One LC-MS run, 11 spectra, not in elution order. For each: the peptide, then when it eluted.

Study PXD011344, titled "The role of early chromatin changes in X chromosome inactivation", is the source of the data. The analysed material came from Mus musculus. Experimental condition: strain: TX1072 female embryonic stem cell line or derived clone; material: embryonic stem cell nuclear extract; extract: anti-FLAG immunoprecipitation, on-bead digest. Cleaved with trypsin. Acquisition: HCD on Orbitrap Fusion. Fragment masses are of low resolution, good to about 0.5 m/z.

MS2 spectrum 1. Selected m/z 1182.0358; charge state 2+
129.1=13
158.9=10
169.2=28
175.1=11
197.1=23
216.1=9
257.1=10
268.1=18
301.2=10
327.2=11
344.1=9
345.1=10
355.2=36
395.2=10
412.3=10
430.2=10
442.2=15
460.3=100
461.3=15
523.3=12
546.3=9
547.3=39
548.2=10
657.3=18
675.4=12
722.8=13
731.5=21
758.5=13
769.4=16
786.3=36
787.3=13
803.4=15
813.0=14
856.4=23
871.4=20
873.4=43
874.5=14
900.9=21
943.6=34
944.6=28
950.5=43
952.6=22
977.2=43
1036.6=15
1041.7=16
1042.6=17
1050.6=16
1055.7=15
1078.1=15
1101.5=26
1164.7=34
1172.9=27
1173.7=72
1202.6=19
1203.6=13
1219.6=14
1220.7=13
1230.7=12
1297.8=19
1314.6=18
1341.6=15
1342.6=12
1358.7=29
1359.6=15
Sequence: QGADREESPMTGVCVQQSPVASS
Chance of being right: 99%
Peak labels:
b2-NH3	169.2
y2-H2O	175.1
b3	257.1
a4	344.1
b4-NH3	355.2
y5-H2O	442.2
y5	460.3
y5 13C	461.3
y6	547.3
y6 13C	548.2
b6	657.3
y7	675.4
b14++	731.5
b7-NH3	769.4
b7	786.3
b7 13C	787.3
y8	803.4
b8-NH3	856.4
b8	873.4
b8 13C	874.5
b18++ or b9-H2O	952.6
b10	1101.5
b11	1202.6
b11 13C	1203.6
b13-NH3	1341.6
b13-NH3 13C	1342.6
b13	1358.7
b13 13C	1359.6
Retention time: 47.5 min

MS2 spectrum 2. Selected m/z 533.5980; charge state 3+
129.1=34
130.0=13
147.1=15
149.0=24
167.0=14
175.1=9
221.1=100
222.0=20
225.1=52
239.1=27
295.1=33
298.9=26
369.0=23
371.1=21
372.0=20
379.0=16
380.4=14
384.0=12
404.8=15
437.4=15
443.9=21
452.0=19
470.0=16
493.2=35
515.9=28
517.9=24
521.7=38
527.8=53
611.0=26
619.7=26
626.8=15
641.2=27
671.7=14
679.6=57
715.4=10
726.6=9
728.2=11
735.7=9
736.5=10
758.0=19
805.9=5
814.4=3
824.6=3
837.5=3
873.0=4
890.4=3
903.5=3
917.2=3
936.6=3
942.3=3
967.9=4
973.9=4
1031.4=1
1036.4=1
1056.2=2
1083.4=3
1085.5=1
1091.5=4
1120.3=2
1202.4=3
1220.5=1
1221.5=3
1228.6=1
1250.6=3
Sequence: KLHSSEASHNHHSK
Chance of being right: 99%
Peak labels:
y1-H2O	129.1
y1	147.1
b2-NH3	225.1
y3	371.1
y6++	380.4
parent-H2O+++	527.8
y11++	611.0
y12++	679.6
y13++	735.7
y8	917.2
b10	1091.5
y11	1220.5
b11	1228.6
Retention time: 10.2 min

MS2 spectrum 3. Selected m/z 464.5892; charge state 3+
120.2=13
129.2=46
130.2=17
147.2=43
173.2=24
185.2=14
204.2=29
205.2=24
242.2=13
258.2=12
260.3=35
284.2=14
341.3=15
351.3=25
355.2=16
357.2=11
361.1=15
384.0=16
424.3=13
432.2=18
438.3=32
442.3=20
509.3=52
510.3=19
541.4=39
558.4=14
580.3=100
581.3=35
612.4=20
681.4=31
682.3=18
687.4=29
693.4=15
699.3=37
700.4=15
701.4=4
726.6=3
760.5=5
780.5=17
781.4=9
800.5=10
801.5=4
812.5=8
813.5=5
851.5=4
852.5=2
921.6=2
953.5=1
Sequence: KEPSVASIAASFGK
Chance of being right: 99%
Peak labels:
immonium F	120.2
y1-H2O	129.2
y1	147.2
y2	204.2
b2	258.2
b7-H2O++	341.3
y3	351.3
b3	355.2
b4-H2O	424.3
y4	438.3
b4	442.3
y5	509.3
y5 13C	510.3
b5	541.4
y6	580.3
y6 13C	581.3
b6	612.4
b7-H2O	681.4
b7-H2O 13C	682.3
y7	693.4
b7	699.3
b7 13C	700.4
y8	780.5
y8 13C	781.4
b8	812.5
b8 13C	813.5
y9	851.5
y9 13C	852.5
Retention time: 41.3 min

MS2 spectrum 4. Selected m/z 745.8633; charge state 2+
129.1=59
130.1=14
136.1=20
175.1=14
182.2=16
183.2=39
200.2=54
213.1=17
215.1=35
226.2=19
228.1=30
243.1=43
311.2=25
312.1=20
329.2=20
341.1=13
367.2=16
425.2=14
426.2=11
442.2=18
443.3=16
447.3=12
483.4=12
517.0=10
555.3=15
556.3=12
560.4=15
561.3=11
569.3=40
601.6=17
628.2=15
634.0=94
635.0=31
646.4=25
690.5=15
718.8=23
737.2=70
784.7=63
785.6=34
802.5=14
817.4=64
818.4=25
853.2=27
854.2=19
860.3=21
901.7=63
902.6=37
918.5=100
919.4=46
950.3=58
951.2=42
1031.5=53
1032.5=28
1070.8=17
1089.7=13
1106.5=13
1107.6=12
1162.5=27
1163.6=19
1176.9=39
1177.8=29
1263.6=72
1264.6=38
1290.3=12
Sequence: QVTMLTGNGGGWNR
Chance of being right: 99%
Peak labels:
y1	175.1
a2	200.2
b2	228.1
b3-H2O	311.2
b3	329.2
b4-H2O	442.2
b5-H2O	555.3
y6 or a6	646.4
parent-H2O++	737.2
y8	817.4
y8 13C	818.4
y9	918.5
y9 13C	919.4
y10	1031.5
y10 13C	1032.5
y11	1162.5
y11 13C	1163.6
y12	1263.6
y12 13C	1264.6
Retention time: 38.8 min

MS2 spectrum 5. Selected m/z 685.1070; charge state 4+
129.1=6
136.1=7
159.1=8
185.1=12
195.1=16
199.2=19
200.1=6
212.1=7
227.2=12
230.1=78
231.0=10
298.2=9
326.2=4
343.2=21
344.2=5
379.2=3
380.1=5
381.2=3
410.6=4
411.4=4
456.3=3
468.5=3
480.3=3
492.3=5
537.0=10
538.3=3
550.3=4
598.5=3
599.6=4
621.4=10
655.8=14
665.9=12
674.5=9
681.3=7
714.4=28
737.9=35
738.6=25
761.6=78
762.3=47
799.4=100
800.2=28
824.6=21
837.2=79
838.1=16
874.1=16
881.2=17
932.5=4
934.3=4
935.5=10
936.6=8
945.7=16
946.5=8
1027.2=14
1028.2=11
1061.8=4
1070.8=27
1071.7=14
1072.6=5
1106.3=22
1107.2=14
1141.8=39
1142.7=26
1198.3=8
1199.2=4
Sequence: TQILAASYELHKFYHDAKEIFGR
Chance of being right: 99%
Peak labels:
immonium Y	136.1
b2-H2O	212.1
b2	230.1
b3-NH3	326.2
b3	343.2
y3	379.2
b4	456.3
y8++	468.5
y4	492.3
y9++	537.0
b6	598.5
y5	621.4
y17+++	714.4
y18+++	737.9
y19+++	761.6
y20+++	799.4
y13++ or b14-H2O++	824.6
y21+++	837.2
y14++	881.2
y8	935.5
y15++	945.7
y16++	1027.2
y17++	1070.8
y18++	1106.3
y19++	1141.8
y20++	1198.3
Retention time: 66.4 min

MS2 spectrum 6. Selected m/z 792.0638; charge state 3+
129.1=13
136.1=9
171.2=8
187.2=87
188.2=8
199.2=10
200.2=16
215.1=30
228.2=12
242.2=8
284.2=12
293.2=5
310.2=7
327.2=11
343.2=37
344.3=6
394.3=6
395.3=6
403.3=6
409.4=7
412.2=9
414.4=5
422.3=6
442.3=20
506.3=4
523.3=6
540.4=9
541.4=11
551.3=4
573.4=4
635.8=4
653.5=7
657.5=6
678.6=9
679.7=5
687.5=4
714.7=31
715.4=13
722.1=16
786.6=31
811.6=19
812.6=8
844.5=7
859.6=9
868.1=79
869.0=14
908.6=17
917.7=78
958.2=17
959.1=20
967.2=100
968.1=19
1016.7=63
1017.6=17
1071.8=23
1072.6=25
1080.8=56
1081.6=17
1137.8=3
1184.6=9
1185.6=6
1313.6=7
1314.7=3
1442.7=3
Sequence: TLQVVVYEEEEEDGTLKQHK
Chance of being right: 99%
Peak labels:
y1-H2O	129.1
immonium Y	136.1
a2	187.2
b2	215.1
y2	284.2
y5++	327.2
b3	343.2
y3-H2O	394.3
y3-NH3	395.3
y3	412.2
a4	414.4
b4	442.3
y4	540.4
b5	541.4
y5	653.5
y11++	657.5
y12++	722.1
y7	811.6
y7 13C	812.6
y14++	868.1
y8-H2O or y15-H2O++	908.6
y15++	917.7
y16-H2O++	958.2
y16++	967.2
y17++	1016.7
y18-H2O++	1071.8
y18++	1080.8
y10	1184.6
y10 13C	1185.6
y11	1313.6
y11 13C	1314.7
y12	1442.7
Retention time: 37.5 min

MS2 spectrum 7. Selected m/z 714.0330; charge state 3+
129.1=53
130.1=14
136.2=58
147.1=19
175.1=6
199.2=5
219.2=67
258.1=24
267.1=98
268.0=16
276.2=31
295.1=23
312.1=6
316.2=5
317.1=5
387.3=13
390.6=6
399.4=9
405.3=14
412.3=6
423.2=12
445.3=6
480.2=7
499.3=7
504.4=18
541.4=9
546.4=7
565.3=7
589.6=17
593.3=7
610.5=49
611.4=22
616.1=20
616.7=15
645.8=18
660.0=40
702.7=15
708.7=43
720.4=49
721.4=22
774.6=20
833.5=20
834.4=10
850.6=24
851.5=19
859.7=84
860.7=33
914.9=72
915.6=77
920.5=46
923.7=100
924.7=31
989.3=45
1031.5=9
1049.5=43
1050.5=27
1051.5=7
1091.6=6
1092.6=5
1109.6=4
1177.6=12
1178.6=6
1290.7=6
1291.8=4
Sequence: YMQGLKELKESLSEVEEK
Chance of being right: 99%
Peak labels:
y1-H2O	129.1
immonium Y	136.2
y1	147.1
y2-H2O	258.1
a2	267.1
y2	276.2
b2	295.1
y5++	317.1
y3-H2O or y10-H2O+++	387.3
y3	405.3
b3	423.2
b4	480.2
y4	504.4
b9++	546.4
a5	565.3
y10++	589.6
b5	593.3
y16+++	616.1
y17+++	660.0
y6	720.4
y13++	774.6
y7	833.5
y7 13C	834.4
b7 or y15-H2O++	850.6
y15++	859.7
y8	920.5
y16++	923.7
y17++	989.3
y9-H2O	1031.5
y9	1049.5
y9 13C	1050.5
b9	1091.6
b9 13C	1092.6
y10	1177.6
y10 13C	1178.6
y11	1290.7
y11 13C	1291.8
Retention time: 50.5 min

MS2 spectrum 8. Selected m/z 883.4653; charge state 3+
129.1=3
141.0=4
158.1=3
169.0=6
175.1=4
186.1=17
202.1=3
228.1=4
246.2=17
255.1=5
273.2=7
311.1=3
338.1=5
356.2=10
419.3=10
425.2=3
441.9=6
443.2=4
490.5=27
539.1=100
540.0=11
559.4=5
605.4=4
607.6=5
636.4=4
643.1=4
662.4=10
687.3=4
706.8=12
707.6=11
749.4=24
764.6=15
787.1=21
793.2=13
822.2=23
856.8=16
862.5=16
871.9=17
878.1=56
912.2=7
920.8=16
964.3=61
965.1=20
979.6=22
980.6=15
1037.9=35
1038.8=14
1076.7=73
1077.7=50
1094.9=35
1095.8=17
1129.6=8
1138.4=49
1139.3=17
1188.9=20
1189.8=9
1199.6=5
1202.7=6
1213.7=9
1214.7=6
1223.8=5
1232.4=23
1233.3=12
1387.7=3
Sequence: ANSTSNFSQALDKAHPPPLLLAEAR
Chance of being right: 99%
Peak labels:
b2-NH3	169.0
y1	175.1
b2	186.1
y2-H2O	228.1
y2	246.2
b3-H2O	255.1
b3	273.2
b4-H2O	356.2
y8++	441.9
b5-H2O	443.2
y9++	490.5
y10++	539.1
y5	559.4
y11++	607.6
y13++	706.8
y14++	764.6
b15++	787.1
y22+++	793.2
y23+++	822.2
y16++	856.8
y17++	920.8
y18++	964.3
y9	979.6
y9 13C	980.6
y19++	1037.9
y10	1076.7
y10 13C	1077.7
y20++	1094.9
y21++	1138.4
y22++	1188.9
y11	1213.7
y11 13C	1214.7
y23++	1232.4
Retention time: 59.4 min

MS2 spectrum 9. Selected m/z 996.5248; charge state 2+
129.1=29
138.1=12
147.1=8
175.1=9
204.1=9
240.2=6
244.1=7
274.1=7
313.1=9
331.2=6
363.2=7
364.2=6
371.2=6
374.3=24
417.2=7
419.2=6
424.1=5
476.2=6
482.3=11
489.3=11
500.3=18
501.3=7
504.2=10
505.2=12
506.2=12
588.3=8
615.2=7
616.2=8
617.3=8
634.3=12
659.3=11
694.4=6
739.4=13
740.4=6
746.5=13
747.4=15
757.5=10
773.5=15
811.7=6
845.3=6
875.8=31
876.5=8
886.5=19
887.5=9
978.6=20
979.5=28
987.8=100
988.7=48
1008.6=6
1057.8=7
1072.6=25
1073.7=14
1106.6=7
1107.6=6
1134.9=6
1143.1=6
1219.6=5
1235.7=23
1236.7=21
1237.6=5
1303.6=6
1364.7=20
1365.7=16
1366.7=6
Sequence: ELKEKEYSVLNAVDQAR
Chance of being right: 99%
Peak labels:
y1	175.1
b3	371.2
y3	374.3
b4-H2O	482.3
y4	489.3
b4	500.3
b4 13C	501.3
y5	588.3
y6	659.3
b6-H2O	739.4
y13++	747.4
b6	757.5
y7	773.5
y15++	875.8
y8	886.5
y8 13C	887.5
parent-H2O++	987.8
y10	1072.6
y10 13C	1073.7
b9	1106.6
b10	1219.6
y11	1235.7
y11 13C	1236.7
y12	1364.7
y12 13C	1365.7
Retention time: 34.6 min

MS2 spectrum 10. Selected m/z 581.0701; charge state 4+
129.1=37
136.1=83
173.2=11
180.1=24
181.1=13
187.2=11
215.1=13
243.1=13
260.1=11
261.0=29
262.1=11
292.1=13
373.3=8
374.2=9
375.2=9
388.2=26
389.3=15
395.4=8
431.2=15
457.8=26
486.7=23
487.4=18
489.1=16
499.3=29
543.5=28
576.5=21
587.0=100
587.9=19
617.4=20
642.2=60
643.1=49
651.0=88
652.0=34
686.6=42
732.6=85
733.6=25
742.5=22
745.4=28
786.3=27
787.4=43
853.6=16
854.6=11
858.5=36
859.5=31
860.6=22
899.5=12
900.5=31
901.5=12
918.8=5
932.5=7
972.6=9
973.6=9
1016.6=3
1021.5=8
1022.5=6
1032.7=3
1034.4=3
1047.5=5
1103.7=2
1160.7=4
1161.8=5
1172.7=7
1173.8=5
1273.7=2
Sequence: MKQVEELYQSLLELGEKRK
Chance of being right: 99%
Peak labels:
y1-H2O	129.1
immonium Y	136.1
b2-NH3	243.1
b2	260.1
b6++	373.3
b3	388.2
y3	431.2
b4	487.4
y9++	543.5
y10++	587.0
y5	617.4
y11++	651.0
y12++	732.6
b6	745.4
b13-H2O++	787.4
y14++	853.6
b7	858.5
y8	972.6
b8	1021.5
b8 13C	1022.5
y10	1172.7
y10 13C	1173.8
Retention time: 64.7 min

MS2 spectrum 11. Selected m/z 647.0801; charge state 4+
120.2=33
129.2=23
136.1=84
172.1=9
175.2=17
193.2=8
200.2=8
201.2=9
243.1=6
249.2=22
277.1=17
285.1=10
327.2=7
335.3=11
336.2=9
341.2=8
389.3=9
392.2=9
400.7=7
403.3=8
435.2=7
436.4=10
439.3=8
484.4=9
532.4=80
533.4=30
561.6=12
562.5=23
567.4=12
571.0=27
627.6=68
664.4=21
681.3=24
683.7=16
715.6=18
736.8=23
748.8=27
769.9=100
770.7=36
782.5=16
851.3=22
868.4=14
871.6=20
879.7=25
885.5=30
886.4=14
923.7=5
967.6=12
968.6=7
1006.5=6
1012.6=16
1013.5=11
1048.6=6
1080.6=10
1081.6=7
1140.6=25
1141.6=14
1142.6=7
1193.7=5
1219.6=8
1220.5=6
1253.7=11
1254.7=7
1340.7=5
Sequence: KYFQNFGYGNIIQDDHIPFLR
Chance of being right: 99%
Peak labels:
immonium F	120.2
immonium Y	136.1
y1	175.2
b5++	341.2
y3	435.2
b3	439.3
y4	532.4
y4 13C	533.4
b4	567.4
y9++	571.0
y10++	627.6
b5-NH3	664.4
b5	681.3
y11++	683.7
y13++	769.9
y6	782.5
y14++	851.3
b7-NH3	868.4
y15++	879.7
b7	885.5
b7 13C	886.4
y8	1012.6
y8 13C	1013.5
b8	1048.6
y9	1140.6
y9 13C	1141.6
b10	1219.6
b10 13C	1220.5
y10	1253.7
y10 13C	1254.7
Retention time: 78.5 min